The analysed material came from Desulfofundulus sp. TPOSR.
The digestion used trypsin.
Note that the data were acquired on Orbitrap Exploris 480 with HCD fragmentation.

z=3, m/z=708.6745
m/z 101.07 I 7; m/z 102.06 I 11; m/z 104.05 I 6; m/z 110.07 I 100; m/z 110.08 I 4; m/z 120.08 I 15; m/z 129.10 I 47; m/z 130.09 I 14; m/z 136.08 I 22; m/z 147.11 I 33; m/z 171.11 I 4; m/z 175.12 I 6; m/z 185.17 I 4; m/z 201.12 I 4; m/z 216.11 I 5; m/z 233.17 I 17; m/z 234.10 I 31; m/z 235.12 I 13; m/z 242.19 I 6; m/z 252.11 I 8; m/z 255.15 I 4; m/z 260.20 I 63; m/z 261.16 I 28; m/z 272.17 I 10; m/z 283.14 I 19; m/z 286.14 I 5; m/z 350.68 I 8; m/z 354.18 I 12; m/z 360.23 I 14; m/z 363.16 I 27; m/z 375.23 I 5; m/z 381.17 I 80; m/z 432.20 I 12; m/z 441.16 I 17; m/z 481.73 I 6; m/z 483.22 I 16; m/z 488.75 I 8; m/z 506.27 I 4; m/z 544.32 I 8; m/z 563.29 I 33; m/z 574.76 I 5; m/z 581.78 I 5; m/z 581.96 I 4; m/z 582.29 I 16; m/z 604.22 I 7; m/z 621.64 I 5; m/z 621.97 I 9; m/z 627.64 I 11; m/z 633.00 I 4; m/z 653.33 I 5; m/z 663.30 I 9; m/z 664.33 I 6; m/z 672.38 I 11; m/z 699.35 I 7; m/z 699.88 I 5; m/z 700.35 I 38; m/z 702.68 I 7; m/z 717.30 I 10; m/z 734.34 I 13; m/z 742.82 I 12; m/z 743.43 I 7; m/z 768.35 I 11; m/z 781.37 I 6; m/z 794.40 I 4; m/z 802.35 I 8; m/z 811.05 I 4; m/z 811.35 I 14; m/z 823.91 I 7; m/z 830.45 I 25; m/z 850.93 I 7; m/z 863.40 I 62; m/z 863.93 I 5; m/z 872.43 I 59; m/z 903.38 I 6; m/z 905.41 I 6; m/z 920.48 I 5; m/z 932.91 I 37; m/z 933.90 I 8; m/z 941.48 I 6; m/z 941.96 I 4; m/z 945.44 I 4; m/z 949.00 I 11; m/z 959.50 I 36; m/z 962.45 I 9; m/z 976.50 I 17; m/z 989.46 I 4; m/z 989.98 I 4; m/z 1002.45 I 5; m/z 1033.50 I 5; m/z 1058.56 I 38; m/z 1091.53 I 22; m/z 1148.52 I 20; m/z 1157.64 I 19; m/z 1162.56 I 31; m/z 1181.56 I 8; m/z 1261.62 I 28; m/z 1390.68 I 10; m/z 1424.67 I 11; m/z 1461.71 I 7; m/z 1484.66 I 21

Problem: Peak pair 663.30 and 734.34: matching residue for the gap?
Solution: For a gap of 71.04, the match is alanine (A), with residue mass 71.04.

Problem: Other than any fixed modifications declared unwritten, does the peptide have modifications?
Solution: No, none.

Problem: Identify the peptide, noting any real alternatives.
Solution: GWHPGQAEVADLYHGMDLK 0.99

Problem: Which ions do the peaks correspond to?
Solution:
| m/z | ion |
|---|---|
| 101.07 | imm Q |
| 102.06 | imm E |
| 104.05 | imm M |
| 110.07 | imm H |
| 129.10 | y1-H2O |
| 130.09 | y1-NH3 |
| 136.08 | imm Y |
| 147.11 | y1 |
| 171.11 | internal VA |
| 216.11 | a2 |
| 235.12 | internal HP |
| 242.19 | y2-H2O |
| 260.20 | y2 |
| 283.14 | internal PGQ |
| 286.14 | internal VAD |
| 350.68 | y6++ |
| 354.18 | internal PGQA |
| 363.16 | b3-H2O |
| 375.23 | y3 |
| 381.17 | b3 |
| 432.20 | b8++ |
| 441.16 | internal HGMD |
| 481.73 | b9++ |
| 483.22 | internal PGQAE |
| 488.75 | y8++ |
| 506.27 | y4 |
| 563.29 | y5 |
| 574.76 | b11++ |
| 581.78 | y10++ |
| 581.96 | y16+++ |
| 582.29 | internal PGQAEV |
| 627.64 | y17+++ |
| 663.30 | b6 |
| 700.35 | y6 |
| 702.68 | prec-H2O+++ |
| 734.34 | b7 |
| 781.37 | b14++ |
| 823.91 | y15++ |
| 872.43 | y16++ |
| 932.91 | b17++ |
| 945.44 | b9-NH3 |
| 962.45 | b9 |
| 976.50 | y8 |
| 989.46 | b18++ |
| 1033.50 | b10 |
| 1091.53 | y9 |
| 1148.52 | b11 |
| 1162.56 | y10 |
| 1390.68 | y12 |
| 1424.67 | b13 |
| 1461.71 | y13 |